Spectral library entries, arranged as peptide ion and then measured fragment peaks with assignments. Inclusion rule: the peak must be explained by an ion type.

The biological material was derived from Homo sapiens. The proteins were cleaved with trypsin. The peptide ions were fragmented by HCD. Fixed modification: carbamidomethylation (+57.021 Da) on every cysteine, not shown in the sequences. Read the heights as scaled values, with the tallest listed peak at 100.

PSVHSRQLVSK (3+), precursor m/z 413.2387
86.0969	31	Imm-L/I
110.0716	47	Imm-H
129.1025	66	y1-H2O
130.0866	47	y1-NH3
147.1129	37	y1
157.0973	31	a2
167.0812	12	b2-H2O
185.0924	29	b2
216.1342	17	y2-H2O
225.0981	6	internal-HS
234.1447	63	y2
266.1503	5	b3-H2O
333.2128	7	y3
396.7097	22	b7 2+
407.2344	6	precursor-H2O 3+
409.2489	5	y7 2+
453.2506	35	b8 2+
468.7758	16	y8-H2O 2+
477.7778	66	y8 2+
502.7864	17	b9 2+
527.3141	29	y9 2+
561.8226	17	y10-H2O 2+
570.8284	100	y10 2+
817.4843	24	y7
Reliability: 99%

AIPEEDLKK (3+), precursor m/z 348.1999
129.1031	50	y1-H2O
130.0873	16	y1-NH3
147.1137	26	y1
157.1345	100	a2
185.1294	19	b2
194.6508	23	y3 2+
257.1985	2	y2-H2O
275.2096	11	y2
286.8261	13	y7 3+
356.1097	6	internal-EED-H2O
356.1479	8	internal-PEE
372.2018	5	y6-H2O 2+
374.1221	7	internal-EED
381.2097	1	y6 2+
388.2936	14	y3
420.7292	6	y7-H2O 2+
429.7345	65	y7 2+
471.1747	43	internal-PEED
486.2623	1	internal-EDLK
503.3224	5	y4
584.2602	7	internal-PEEDL
614.3536	3	y5-H2O
632.3667	20	y5
712.3507	2	internal-PEEDLK
743.4053	9	y6-H2O
761.4080	34	y6
Reliability: 99%

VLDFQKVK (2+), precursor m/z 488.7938
101.0711	11	Imm-Q
120.0807	49	Imm-F
129.1021	39	y1-H2O
130.0861	16	y1-NH3
147.1124	24	y1
185.1644	100	a2
201.1229	6	internal-LD-CO
213.1591	26	b2
229.1177	6	internal-LD
235.1071	8	internal-DF-CO
246.1805	5	y2
257.1598	6	internal-QK
263.1019	7	internal-DF
276.1337	7	internal-FQ
310.1749	3	b3-H2O
325.2041	3	y5 2+
328.1855	8	b3
374.2750	10	y3
382.7185	5	y6 2+
391.1601	11	internal-DFQ
439.2596	18	y7 2+
485.3079	3	y4-NH3
502.3334	7	y4
503.2963	4	internal-FQKV
519.2545	5	internal-DFQK
649.4018	21	y5
731.4062	6	b6
747.4022	3	y6-NH3
764.4280	73	y6
877.5120	23	y7
Reliability: 99%

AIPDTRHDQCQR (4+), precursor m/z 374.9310
110.0711	15	Imm-H
112.0867	6	Imm-R-NH3
157.1330	100	a2
158.0918	4	y1-NH3
175.1184	16	y1
185.0914	9	internal-PD-CO
185.1278	13	b2
213.0861	12	internal-PD
286.1500	5	y2-NH3
367.5038	11	y8 3+
373.1809	3	internal-DTR
422.1790	6	y6 2+
438.1967	33	y10 3+
463.2059	8	y3
510.2394	13	internal-DTRH
542.2435	5	y8-NH3 2+
550.7518	64	y8 2+
574.2382	9	y4-NH3
591.2661	19	y4
599.2584	4	y9-H2O 2+
599.7552	10	y9-NH3 2+
608.2649	62	y9 2+
706.2894	8	y5
843.3491	8	y6
Reliability: 99%

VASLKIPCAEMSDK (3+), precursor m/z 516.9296
102.0552	12	Imm-E
104.0530	5	Imm-M
129.1022	100	y1-H2O
130.0862	9	y1-NH3
133.0428	5	Imm-C(cam)
143.1177	48	a2
147.1125	17	y1
171.1125	27	b2
254.1494	4	internal-ASL-H2O
272.1599	4	internal-ASL
329.2176	8	internal-SLK
349.1707	5	y3
442.3016	21	internal-SLKI
469.1906	8	y8 2+
480.2116	6	y4
591.2388	5	y5-H2O
680.2925	7	y6
725.3561	5	y13 2+
937.3737	55	y8
1050.4579	9	y9
Reliability: 99%